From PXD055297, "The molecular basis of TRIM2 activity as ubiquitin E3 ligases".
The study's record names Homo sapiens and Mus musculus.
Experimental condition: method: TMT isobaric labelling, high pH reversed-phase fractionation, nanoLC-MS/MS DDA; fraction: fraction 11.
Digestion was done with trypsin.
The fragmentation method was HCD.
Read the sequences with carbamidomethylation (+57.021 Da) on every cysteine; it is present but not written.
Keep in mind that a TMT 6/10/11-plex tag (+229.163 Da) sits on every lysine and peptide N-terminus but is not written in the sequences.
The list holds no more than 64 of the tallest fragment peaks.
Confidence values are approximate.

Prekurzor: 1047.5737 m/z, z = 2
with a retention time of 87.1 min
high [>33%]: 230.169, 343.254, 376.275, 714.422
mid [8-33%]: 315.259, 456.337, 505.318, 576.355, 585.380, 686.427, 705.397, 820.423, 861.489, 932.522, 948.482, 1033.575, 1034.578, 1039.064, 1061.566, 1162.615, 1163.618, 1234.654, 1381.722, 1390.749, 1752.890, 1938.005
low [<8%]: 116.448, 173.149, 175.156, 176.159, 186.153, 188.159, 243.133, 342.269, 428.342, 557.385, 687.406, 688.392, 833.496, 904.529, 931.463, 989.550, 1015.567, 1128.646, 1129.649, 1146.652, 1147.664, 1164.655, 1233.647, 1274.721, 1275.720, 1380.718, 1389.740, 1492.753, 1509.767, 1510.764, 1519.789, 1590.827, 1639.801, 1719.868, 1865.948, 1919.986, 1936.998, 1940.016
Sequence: ILEEFATLQDEAEK, 99%
Formula: C88[13C]8H154N18[15N]2O31 | Calculated mass: 2093.1298 Da | Mass error: +1.5 ppm | Intensity explained: 85% | Backbone bonds with an ion: 13 of 13 | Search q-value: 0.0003 | Specificity: one end was not made by the enzyme | Order not shown by the fragments: none
Explained peaks: y1 376.275 | y2 505.318 | y3 576.355 | y4 705.397 | y5 820.423 | y6 948.482 | y7 1061.566 | y8 1162.615 | y9 1233.647 | y10 1380.718 | y11 1509.767 | b1 343.254 | b2 456.337 | b3 585.380 | b4 714.422 | b5 861.489 | b6 932.522 | b7 1033.575 | b8 1146.652 | b9 1274.721 | b10 1389.740 | y6-NH3 931.463 | b7-H2O 1015.567 | b8-H2O 1128.646 | a1 315.259 | a2 428.342 | a3 557.385 | a4 686.427 | a5 833.496 | a6 904.529 | parent-NH3(2+) 1039.064 | internal LE 243.133 | whole tag 230.169 | b7+i 1034.578 | b8-H2O+i 1129.649 | b8+i 1147.664 | y8+i 1163.618 | y9+i 1234.654 | b9+i 1275.720 | y10+i 1381.722